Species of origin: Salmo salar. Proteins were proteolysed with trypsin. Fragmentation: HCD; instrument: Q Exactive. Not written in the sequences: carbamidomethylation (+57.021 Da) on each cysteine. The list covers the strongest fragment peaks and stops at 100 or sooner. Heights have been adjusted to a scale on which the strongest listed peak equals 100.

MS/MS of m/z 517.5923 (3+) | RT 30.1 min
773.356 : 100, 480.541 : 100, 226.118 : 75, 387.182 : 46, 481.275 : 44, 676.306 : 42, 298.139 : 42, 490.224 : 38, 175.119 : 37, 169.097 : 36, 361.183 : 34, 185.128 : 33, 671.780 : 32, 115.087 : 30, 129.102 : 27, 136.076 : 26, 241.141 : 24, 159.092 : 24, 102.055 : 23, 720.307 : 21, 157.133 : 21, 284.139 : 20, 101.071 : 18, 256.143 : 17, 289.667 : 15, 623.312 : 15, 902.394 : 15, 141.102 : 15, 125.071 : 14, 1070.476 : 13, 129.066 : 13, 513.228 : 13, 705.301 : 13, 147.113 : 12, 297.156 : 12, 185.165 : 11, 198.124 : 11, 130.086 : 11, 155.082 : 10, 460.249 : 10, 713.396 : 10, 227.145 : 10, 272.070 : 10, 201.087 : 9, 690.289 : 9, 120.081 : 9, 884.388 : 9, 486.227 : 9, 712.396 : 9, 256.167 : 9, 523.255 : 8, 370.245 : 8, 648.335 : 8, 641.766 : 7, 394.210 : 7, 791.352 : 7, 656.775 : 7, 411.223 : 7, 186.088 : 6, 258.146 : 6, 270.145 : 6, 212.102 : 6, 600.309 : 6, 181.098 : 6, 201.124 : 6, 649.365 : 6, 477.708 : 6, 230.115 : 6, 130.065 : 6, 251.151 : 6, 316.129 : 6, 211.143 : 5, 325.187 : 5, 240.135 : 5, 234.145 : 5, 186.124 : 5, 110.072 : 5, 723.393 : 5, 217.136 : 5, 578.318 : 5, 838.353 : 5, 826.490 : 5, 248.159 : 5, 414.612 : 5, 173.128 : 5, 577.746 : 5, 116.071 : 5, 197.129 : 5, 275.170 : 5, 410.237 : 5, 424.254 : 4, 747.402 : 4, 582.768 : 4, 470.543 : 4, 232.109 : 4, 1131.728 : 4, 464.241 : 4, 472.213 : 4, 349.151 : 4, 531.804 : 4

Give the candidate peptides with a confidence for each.
LAAPQPAEPWEGER
Estimated confidence: 0.99

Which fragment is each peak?
101.071 is Imm-Q, 102.055 is Imm-E, 157.133 is a2, 159.092 is Imm-W, 175.119 is y1, 181.098 is y3++, 185.128 is b2, 240.135 is internal AAP, 256.167 is b3, 297.156 is internal APQ, 298.139 is internal PAE, 361.183 is y3, 387.182 is y6++, 394.210 is internal APQP, 472.213 is y4-H2O, 481.275 is b5, 490.224 is y4, 649.365 is b7, 676.306 is y5, 773.356 is y6, 884.388 is y7-H2O, 902.394 is y7
Probable co-eluting peptide: KQNDLLLVYGQQK, 3+, precursor 516.29. Ions: 147.113 is y1, 275.170 is y2, 460.249 is y4, 486.227 is b4, 623.312 is y5, 712.396 is b6